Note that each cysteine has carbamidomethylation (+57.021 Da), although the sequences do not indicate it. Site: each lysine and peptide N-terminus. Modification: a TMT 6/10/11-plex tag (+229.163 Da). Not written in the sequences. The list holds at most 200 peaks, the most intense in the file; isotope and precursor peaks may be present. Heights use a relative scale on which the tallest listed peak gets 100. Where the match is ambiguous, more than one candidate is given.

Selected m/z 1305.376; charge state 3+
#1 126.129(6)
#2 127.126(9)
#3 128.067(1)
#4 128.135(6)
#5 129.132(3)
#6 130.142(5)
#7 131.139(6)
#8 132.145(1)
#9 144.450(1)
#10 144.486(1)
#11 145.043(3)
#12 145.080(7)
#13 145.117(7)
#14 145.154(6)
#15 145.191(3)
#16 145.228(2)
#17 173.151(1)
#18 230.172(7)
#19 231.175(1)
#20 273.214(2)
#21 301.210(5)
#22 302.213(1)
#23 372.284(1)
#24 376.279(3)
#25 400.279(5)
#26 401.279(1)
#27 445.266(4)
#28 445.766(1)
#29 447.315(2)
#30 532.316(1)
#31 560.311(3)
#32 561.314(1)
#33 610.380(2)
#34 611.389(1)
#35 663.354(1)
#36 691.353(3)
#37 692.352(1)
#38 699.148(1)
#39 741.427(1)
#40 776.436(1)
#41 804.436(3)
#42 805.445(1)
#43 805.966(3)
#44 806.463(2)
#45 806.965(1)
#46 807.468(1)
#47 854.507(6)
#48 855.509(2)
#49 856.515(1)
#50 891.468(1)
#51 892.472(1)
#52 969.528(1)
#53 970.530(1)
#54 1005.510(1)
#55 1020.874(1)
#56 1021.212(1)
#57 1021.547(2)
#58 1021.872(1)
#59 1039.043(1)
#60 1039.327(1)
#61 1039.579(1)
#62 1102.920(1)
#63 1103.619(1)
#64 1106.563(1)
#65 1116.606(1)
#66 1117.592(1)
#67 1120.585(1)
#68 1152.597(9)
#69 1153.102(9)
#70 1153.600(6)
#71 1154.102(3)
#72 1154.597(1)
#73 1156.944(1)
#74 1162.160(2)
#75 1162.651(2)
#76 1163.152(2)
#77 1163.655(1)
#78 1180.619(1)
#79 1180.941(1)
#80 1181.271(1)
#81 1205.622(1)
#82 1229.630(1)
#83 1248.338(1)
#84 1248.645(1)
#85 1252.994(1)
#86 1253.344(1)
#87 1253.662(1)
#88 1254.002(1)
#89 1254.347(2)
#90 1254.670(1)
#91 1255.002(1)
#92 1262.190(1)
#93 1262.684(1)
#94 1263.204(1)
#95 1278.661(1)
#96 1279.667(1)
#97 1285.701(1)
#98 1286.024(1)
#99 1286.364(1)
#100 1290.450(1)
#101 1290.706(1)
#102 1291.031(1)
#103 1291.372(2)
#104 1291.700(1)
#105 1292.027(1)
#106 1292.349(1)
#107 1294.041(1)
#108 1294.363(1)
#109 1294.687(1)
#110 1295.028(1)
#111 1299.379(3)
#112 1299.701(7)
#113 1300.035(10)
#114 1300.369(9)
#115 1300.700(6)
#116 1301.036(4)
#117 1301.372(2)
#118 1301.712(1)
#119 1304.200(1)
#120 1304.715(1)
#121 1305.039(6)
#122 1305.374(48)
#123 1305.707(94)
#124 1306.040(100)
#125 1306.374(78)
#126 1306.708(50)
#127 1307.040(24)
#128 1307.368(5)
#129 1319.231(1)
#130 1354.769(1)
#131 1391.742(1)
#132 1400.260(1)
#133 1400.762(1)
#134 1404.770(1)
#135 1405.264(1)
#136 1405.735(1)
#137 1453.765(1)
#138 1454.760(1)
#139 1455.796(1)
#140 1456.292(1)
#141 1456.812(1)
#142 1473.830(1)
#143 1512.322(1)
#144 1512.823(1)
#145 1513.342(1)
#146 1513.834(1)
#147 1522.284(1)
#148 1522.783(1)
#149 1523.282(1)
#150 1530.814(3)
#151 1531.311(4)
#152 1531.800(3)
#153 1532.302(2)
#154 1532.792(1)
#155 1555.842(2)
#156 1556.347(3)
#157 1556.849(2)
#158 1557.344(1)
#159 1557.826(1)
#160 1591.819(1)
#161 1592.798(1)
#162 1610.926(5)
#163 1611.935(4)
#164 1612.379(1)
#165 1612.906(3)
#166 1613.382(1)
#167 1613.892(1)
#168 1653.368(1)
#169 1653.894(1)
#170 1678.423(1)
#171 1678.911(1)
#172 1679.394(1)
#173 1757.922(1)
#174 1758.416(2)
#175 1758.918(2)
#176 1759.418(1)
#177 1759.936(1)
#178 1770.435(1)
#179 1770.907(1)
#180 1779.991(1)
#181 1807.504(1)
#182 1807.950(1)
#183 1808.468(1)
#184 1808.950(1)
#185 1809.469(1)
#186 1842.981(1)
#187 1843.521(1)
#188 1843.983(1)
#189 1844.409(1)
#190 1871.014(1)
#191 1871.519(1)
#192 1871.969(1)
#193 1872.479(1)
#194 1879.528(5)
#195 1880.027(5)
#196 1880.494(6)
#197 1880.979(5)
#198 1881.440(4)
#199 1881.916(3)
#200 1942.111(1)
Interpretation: AVCMLSNTTAIAEAWARLDHKFDLMYAK - high
Mods: only the fixed ones | Formula: C167[13C]12H284N41[15N]3O47S3 | Calculated mass: 3913.0661 Da | Explained intensity: 70% | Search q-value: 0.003 | Precursor neutral mass: 3913.106 Da | Residues the ladder does not order: T9-A10, A12-E13, A14-D19, H20-K21
Ion assignments:
- 376.279: y1 +K
- 447.315: y2 +A
- 610.380: y3 +Y
- 741.427: y4 +M
- 854.507: y5 +L
- 969.528: y6 +D
- 1116.606: y7 +F
- 1610.926: y9 +HK
- 805.966: y9^2
- 1162.160: y15^2
- 1262.190: y17^2 +AE
- 1404.770: y20^2 +TAI
- 1512.322: y22^2 +NT
- 1555.842: y23^2 +S
- 1612.379: y24^2 +L
- 1757.922: y26^2 +CM
- 301.210: b1 +A
- 400.279: b2 +V
- 560.311: b3 +C
- 691.353: b4 +M
- 804.436: b5 +L
- 891.468: b6 +S
- 1005.510: b7 +N
- 1106.563: b8 +T
- 1278.661: b10 +TA
- 1391.742: b11 +I
- 1591.819: b13 +AE
- 1152.597: b19^2
- 1530.814: b23^2
- 1522.284: b23-NH3^2
- 273.214: a1
- 372.284: a2
- 532.316: a3
- 663.354: a4
- 1299.379: precursor-H2O^3
- 1299.701: precursor-NH3^3
- 1305.374: precursor^3
- 230.172: cleaved tag
- 126.129: tag reporter
- 127.126: tag reporter
- 128.135: tag reporter
- 129.132: tag reporter
- 130.142: tag reporter
- 131.139: tag reporter
- 231.175: cleaved tag 13C
- 302.213: b1 13C
- 401.279: b2 13C
- 561.314: b3 13C
- 611.389: y3 13C
- 692.352: b4 13C
- 805.445: b5 13C
- 806.463: y9^2 13C
- 806.965: y9^2 13C2
- 807.468: y9^2 13C3
- 855.509: y5 13C
- 856.515: y5 13C2
- 892.472: b6 13C
- 970.530: y6 13C
- 1153.102: b19^2 13C
- 1153.600: b19^2 13C2
- 1154.102: b19^2 13C3
- 1162.651: y15^2 13C
- 1163.152: y15^2 13C2
- 1163.655: y15^2 13C3
- 1262.684: y17^2 13C
- 1279.667: b10 13C
- 1300.035: precursor-NH3^3 13C
- 1300.369: precursor-NH3^3 13C2
- 1300.700: precursor-NH3^3 13C3
- 1305.707: precursor^3 13C
- 1306.040: precursor^3 13C2
- 1306.374: precursor^3 13C3
- 1405.264: y20^2 13C
- 1512.823: y22^2 13C
- 1522.783: b23-NH3^2 13C
- 1523.282: b23-NH3^2 13C2
- 1531.311: b23^2 13C
- 1531.800: b23^2 13C2
- 1532.302: b23^2 13C3
- 1556.347: y23^2 13C
- 1556.849: y23^2 13C2
- 1557.344: y23^2 13C3
- 1611.935: y9 13C
- 1758.416: y26^2 13C
- 1758.918: y26^2 13C2
- 1759.418: y26^2 13C3

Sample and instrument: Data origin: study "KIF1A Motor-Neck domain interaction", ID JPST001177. This sample is of Sus scrofa origin. The study examines the interaction between the motor domain and the neck domain of the kinesin KIF1A. Protein painting combined with TMT stable isotope labelling is used to quantify which regions are shielded from the paint at the domain interface. Protease: trypsin. Setup: LTQ Orbitrap Velos, HCD.